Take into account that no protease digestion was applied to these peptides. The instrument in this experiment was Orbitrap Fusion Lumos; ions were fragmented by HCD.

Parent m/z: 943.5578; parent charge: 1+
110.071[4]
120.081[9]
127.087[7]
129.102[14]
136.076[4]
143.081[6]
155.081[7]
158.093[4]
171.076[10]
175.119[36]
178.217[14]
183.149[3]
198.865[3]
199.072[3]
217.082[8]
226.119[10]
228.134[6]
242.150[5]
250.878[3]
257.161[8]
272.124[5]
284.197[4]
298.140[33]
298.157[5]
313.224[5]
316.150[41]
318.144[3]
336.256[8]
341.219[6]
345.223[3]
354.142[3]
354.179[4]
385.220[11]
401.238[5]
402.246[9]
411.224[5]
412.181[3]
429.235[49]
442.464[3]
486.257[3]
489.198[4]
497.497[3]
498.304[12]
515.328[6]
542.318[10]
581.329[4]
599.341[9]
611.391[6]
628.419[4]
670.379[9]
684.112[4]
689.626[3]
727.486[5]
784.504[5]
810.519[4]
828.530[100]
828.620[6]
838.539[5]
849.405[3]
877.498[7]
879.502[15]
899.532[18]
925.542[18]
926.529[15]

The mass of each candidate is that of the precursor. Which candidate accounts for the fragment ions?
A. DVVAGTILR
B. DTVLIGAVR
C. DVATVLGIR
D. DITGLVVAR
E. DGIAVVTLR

B, peptide DTVLIGAVR.

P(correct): 99%
Peak assignments:
175.119  y1
345.223  y3
402.246  y4
515.328  y5
628.419  y6
727.486  y7
828.530  y8
217.082  b2
316.150  b3
429.235  b4
542.318  b5
599.341  b6
670.379  b7
385.220  y4-17
498.304  y5-17
611.391  y6-17
810.519  y8-18
411.224  b4-18
581.329  b6-18
401.238  a4
925.542  precursor-18
926.529  precursor-17
228.134  internal GAV
242.150  internal IGA
284.197  internal LIG
341.219  internal IGAV